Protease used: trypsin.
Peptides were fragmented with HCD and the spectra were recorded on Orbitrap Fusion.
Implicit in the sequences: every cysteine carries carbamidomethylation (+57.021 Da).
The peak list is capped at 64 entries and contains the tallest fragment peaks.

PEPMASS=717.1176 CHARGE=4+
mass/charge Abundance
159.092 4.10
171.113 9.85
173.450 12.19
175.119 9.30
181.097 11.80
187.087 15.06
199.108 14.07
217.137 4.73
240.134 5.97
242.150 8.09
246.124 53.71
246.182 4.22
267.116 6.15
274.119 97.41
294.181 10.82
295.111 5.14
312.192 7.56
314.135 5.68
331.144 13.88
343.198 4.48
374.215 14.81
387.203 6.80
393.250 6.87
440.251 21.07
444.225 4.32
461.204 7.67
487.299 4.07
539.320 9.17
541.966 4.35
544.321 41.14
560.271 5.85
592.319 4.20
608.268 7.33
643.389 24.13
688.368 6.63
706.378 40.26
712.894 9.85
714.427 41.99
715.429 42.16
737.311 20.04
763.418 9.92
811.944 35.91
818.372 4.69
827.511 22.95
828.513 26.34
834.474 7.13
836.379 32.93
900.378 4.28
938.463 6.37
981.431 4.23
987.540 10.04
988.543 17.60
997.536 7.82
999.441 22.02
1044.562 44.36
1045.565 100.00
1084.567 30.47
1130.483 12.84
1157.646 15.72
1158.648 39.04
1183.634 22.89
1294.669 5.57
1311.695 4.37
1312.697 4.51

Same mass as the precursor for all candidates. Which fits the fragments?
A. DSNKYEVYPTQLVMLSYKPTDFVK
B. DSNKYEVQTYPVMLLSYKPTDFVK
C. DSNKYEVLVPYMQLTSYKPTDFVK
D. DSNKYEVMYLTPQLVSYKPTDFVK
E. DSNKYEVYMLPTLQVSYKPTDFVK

DSNKYEVYMLPTLQVSYKPTDFVK, choice E. The matched b and y ions number 10 for A, 9 for B, 9 for C, 14 for D and 17 for E.

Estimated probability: 0.99
Annotated peaks: 246.182 y2; 294.181 internal LPT-18; 312.192 internal LPT; 314.135 internal PTD; 343.198 internal TLQ; 393.250 y3; 440.251 internal PTLQ; 461.204 internal PTDF; 539.320 internal PTLQV; 560.271 internal PTDFV; 592.319 y10^2; 608.268 b5; 688.368 y6-18; 706.378 y6; 712.894 y12^2; 737.311 b6; 763.418 y13^2; 811.944 y14^2; 818.372 b7-18; 834.474 y7; 836.379 b7; 981.431 b8-18; 997.536 y8; 999.441 b8; 1084.567 y9; 1130.483 b9; 1183.634 y10; 1294.669 y11-17; 1311.695 y11; 1312.697 y11+i
Likely interfering peptide: SWIGCIAVGIAQR, charge 2, m/z 715.88; its peaks: 175.119 y1; 274.119 b2; 374.215 y3; 387.203 b3; 444.225 b4; 487.299 y4; 544.321 y5; 643.389 y6; 714.427 y7; 827.511 y8; 987.540 y9; 1044.562 y10; 1157.646 y11